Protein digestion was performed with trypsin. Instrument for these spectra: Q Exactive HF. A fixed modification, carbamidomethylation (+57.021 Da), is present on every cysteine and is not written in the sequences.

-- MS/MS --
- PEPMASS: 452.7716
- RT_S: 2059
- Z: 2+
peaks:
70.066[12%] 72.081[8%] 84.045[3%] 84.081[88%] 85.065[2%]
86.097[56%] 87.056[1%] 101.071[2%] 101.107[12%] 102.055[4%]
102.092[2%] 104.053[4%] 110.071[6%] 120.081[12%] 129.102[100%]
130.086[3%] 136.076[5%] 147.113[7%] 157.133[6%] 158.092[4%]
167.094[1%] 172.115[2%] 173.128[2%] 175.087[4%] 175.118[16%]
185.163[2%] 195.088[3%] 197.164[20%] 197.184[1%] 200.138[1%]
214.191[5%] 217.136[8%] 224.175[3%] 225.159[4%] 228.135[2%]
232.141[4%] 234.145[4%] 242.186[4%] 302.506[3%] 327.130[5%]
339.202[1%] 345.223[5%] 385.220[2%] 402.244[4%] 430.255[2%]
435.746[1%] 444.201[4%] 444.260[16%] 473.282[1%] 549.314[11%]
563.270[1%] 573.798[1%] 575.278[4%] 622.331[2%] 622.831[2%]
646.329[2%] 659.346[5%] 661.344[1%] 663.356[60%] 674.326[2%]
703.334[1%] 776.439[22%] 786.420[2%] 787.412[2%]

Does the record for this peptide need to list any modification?
The answer is no.

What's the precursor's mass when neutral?
The calculation (m/z − 1.00728) × 2 returns 903.529 Da.

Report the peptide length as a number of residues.
Peptide length = 7 residues.

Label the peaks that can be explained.
y1 175.118
y3 402.244
y4 549.314
y5 663.356
y6 776.439
b2 242.186
y1-NH3 158.092
y3-NH3 385.220
y5-NH3 646.329
b2-H2O 224.175
b2-NH3 225.159
b3-NH3 339.202
a1 101.107
a2 214.191
precursor-NH3²⁺ 444.260
immonium K-NH3 84.081
immonium L/I 86.097
immonium N 87.056
immonium F 120.081

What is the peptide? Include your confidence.
KINFNLR
Chance of being right: 0.99
Not ruled out: none found

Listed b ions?
b2.